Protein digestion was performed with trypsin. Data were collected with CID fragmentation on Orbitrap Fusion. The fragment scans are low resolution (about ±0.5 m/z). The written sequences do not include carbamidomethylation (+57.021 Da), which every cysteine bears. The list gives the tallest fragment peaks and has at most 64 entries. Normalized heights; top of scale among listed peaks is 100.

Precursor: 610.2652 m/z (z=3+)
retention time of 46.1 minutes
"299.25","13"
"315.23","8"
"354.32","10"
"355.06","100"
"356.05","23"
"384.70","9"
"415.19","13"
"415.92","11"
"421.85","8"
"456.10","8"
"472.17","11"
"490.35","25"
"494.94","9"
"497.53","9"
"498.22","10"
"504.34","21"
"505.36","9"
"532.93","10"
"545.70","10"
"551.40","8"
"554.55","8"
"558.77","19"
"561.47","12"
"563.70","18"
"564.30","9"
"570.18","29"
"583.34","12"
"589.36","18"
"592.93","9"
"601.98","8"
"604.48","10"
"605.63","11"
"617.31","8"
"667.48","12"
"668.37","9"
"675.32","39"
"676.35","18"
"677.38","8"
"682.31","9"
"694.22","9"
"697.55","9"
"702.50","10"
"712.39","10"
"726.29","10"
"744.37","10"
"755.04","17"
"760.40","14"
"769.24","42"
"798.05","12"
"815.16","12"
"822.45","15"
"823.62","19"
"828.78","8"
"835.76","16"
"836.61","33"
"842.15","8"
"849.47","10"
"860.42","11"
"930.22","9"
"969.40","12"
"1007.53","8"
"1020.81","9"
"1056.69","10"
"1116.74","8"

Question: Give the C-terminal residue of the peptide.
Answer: It is lysine (K).

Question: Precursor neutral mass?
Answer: The neutral mass is 1827.774 Da, from (m/z − 1.00728) × 3.

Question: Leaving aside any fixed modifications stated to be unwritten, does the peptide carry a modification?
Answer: Yes, specifically oxidation on M8.

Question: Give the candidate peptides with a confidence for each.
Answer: SASNHSEM[Oxidation]FFADQVDK
Assignment confidence: confident

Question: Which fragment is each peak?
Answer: b8-18(2+) = 421.85; b9(2+) = 504.34; y9(2+) = 558.77; y6 = 675.32; y6+i = 676.35; y7 = 822.45; y14(2+) = 835.76; b8 = 860.42; y8 = 969.40